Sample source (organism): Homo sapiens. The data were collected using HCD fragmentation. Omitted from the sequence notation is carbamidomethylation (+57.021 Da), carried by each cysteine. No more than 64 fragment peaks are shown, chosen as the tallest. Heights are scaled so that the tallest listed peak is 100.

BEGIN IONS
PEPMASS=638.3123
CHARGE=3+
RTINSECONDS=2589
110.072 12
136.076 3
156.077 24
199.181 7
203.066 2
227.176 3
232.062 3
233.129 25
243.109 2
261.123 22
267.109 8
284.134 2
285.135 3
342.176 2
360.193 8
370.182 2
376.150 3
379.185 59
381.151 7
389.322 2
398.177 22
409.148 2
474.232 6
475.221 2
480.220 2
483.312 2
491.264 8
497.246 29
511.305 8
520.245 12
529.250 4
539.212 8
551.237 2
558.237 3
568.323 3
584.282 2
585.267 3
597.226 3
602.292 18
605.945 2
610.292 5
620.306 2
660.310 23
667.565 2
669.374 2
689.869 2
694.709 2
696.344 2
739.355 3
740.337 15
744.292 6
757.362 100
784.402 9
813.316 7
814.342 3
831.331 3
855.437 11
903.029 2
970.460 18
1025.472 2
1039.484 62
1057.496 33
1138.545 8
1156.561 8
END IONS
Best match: LLFHGTDADSVPYVNQH - 0.99
Modifications: none
Chemical formula: C86H125N23O27
Intensity explained: 87%
Precursor neutral mass: 1911.915 Da
Order not fixed by the main ion series: F3-H4
Assigned peaks: imm(H) 110.072 | imm(Y) 136.076 | y1 156.077 | a2 199.181 | DS internal 203.066 | b2 227.176 | PY-CO internal 233.129 | NQ internal 243.109 | PY internal 261.123 | y2-NH3 267.109 | y2 284.134 | FH internal 285.135 | VNQ internal 342.176 | VPY internal 360.193 | y6 2+ 379.185 | y3-NH3 381.151 | y3 398.177 | PYVN internal 474.232 | y4-NH3 480.220 | a4 483.312 | y4 497.246 | b4 511.305 | b10-H2O 2+ 520.245 | b10 2+ 529.250 | b5 568.323 | PYVNQ internal 602.292 | y5 660.310 | b6 669.374 | y6-NH3 740.337 | y6 757.362 | b7 784.402 | b8 855.437 | b9 970.460 | b10-H2O 1039.484 | b10 1057.496 | b11-H2O 1138.545 | b11 1156.561